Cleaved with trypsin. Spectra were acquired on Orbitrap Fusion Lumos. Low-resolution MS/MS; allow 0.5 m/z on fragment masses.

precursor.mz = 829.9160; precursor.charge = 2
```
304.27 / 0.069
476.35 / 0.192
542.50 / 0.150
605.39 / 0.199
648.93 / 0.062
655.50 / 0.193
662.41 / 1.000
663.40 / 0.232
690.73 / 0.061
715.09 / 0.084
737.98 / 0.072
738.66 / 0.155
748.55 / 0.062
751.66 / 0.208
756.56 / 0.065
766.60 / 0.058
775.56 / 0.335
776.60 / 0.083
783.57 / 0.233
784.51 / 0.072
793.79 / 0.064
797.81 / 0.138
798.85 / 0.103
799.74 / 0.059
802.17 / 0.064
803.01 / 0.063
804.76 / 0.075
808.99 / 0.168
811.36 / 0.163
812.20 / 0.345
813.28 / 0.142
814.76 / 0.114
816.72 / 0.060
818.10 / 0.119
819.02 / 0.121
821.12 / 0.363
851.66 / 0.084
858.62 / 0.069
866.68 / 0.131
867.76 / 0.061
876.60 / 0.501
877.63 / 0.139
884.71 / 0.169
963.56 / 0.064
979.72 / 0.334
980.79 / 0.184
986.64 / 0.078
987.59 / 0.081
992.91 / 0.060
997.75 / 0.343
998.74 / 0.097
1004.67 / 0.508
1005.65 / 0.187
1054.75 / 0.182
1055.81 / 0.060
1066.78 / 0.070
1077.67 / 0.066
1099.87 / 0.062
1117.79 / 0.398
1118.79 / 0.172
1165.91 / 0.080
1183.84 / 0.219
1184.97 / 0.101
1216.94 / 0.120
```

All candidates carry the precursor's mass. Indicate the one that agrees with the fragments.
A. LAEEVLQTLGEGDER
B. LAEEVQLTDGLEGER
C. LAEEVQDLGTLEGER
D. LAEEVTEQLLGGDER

A, which is LAEEVLQTLGEGDER.

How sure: very strong, 99%
Peak assignments: 304.27 y2, 476.35 y4, 542.50 b5, 605.39 y5, 655.50 b6, 662.41 y6, 663.40 y6 iso1, 737.98 y13 2+, 766.60 b7-NH3, 775.56 y7, 776.60 y7 iso1, 783.57 b7, 784.51 b7 iso1, 821.12 parent-H2O 2+, 858.62 y8-H2O, 866.68 b8-H2O, 876.60 y8, 877.63 y8 iso1, 884.71 b8, 979.72 b9-H2O, 980.79 b9-H2O iso1, 986.64 y9-H2O, 987.59 y9-NH3, 997.75 b9, 998.74 b9 iso1, 1004.67 y9, 1005.65 y9 iso1, 1054.75 b10, 1055.81 b10 iso1, 1099.87 y10-H2O, 1117.79 y10, 1118.79 y10 iso1, 1165.91 b11-H2O, 1183.84 b11, 1184.97 b11 iso1, 1216.94 y11